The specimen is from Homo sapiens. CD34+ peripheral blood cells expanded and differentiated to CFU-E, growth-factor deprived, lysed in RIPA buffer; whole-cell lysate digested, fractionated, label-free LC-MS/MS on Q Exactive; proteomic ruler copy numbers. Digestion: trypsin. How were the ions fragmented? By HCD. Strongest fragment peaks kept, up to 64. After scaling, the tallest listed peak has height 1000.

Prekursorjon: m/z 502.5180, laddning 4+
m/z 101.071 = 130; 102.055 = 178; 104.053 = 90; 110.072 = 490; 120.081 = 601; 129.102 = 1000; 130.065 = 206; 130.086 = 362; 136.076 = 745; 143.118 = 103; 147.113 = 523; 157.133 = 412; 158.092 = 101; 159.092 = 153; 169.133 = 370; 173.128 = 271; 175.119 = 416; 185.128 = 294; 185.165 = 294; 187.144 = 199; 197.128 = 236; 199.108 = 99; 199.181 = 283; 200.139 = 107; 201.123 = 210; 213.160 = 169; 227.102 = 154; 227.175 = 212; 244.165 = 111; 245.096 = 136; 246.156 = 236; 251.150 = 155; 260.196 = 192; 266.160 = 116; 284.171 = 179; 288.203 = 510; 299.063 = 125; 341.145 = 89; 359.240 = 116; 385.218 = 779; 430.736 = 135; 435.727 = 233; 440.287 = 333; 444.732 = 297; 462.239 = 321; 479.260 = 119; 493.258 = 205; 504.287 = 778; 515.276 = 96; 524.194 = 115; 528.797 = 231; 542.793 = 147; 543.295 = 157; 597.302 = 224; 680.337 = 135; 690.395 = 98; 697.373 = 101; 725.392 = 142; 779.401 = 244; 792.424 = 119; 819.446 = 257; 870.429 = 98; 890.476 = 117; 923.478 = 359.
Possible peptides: {"RLDPN[+0.9840]KYPVPENWLHK": "very high"}
Modified residues: deamidation on N5
Formula: C93H139N25O25
Error: +2.7 ppm
Intensity explained: 42%
Source protein: Flap endonuclease 1 (FEN1, P39748)
Measured neutral mass: 2006.043 Da
Residues whose order the peaks leave open: R1-D3, P4-N5, P10-E11, N12-L14
Ions assigned: immonium E = 102.055, immonium H = 110.072, y1-H2O = 129.102, y1-NH3 = 130.086, immonium Y = 136.076, y1 = 147.113, immonium W = 159.092, y2-H2O = 266.160, y2 = 284.171, internal PEN = 341.145, b3 = 385.218, b7-H2O^2 = 435.727, b7^2 = 444.732, y7^2 = 462.239, b8^2 = 493.258, b9^2 = 542.793, b9^2 13C = 543.295, b5 = 597.302, y5 = 697.373, b6 = 725.392, y7 = 923.478